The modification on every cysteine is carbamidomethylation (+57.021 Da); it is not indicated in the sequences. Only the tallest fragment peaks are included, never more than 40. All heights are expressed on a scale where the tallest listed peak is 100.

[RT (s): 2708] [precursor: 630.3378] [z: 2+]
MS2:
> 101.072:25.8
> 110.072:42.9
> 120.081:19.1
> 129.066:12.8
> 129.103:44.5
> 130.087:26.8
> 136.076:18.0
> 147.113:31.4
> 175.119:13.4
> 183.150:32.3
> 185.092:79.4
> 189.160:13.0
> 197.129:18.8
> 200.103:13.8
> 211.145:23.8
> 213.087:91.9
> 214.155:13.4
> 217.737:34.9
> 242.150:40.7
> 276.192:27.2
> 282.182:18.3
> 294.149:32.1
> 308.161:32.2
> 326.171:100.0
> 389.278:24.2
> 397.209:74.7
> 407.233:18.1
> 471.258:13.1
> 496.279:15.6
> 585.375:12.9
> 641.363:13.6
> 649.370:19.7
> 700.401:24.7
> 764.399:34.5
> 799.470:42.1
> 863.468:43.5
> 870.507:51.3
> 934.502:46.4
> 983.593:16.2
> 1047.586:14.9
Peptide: DPLAVDK[+114.0429]IM[+15.9949]K
How sure: 0.99
Molecular formula: C54H94N14O18S
Theoretical neutral mass: 1258.6591 Da
Precursor mass error: +1.5 ppm
Observed mass: 1258.661 Da
Residues whose order the peaks leave open: D1-P2
Assigned peaks:
129.10,y1-H2O+
130.09,y1-NH3+
147.11,y1+
183.15,internal PL-CO
185.09,a2+
211.15,internal PL
213.09,b2+
282.18,internal PLA
294.15,y2+
308.16,b3-H2O+
326.17,b3+
397.21,b4+
407.23,y3+
471.26,internal DK[+114.0429]I
496.28,b5+
585.38,y4-CH4SO+
649.37,y4+
700.40,y5-CH4SO+
764.40,y5+
799.47,y6-CH4SO+
863.47,y6+
870.51,y7-CH4SO+
934.50,y7+
983.59,y8-CH4SO+
1047.59,y8+

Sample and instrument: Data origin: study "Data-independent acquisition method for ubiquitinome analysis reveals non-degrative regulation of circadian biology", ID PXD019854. Species sampled: Homo sapiens. The sample: strain: U2OS; material: cells; treatment: MG132 (proteasome inhibitor); dose: 10 µM; time: 4 h; medium: DMEM with 10% fetal bovine serum; extract: diGly (K-ε-GG) antibody enrichment; fraction: pool P1. enzyme=trypsin. Acquisition details: instrument Q Exactive, fragmentation HCD.